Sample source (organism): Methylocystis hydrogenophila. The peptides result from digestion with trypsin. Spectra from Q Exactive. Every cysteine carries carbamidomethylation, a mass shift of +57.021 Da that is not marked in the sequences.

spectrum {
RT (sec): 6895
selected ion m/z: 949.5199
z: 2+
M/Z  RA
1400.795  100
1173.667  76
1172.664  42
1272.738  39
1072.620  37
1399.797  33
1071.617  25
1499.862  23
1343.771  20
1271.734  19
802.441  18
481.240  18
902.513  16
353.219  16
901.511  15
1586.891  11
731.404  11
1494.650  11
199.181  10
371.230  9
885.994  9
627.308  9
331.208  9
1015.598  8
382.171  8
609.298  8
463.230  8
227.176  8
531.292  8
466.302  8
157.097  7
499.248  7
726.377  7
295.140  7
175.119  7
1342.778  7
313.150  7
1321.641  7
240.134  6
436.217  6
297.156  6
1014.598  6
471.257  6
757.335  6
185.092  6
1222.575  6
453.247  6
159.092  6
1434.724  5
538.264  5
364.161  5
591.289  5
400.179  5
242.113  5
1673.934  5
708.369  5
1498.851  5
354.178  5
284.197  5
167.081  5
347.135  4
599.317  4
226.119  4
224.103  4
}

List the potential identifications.
AGPSSVGAVTGLVASIAEGVR
Certainty: 99%

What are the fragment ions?
y1 = 175.119 | internal-GPS-H2O = 224.103 | b3 = 226.119 | internal-GPS = 242.113 | internal-LVA = 284.197 | b4-H2O = 295.140 | b4 = 313.150 | y3 = 331.208 | internal-VTGL = 371.230 | b5-H2O = 382.171 | b5 = 400.179 | a6 = 471.257 | b6-H2O = 481.240 | b6 = 499.248 | y5 = 531.292 | b7-H2O = 538.264 | a8 = 599.317 | b8-H2O = 609.298 | b8 = 627.308 | b9-H2O = 708.369 | b9 = 726.377 | y7 = 731.404 | y8 = 802.441 | y9 = 901.511 | y9 iso1 = 902.513 | y10 = 1014.598 | y11 = 1071.617 | y12 = 1172.664 | y13 = 1271.734 | y14 = 1342.778 | y15 = 1399.797 | y16 = 1498.851

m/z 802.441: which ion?
The signal at m/z 802.441 is annotated y8: the last 8 residues (ASIAEGVR), charge 1+.

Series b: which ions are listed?
b3, b4, b5, b6, b8 and b9.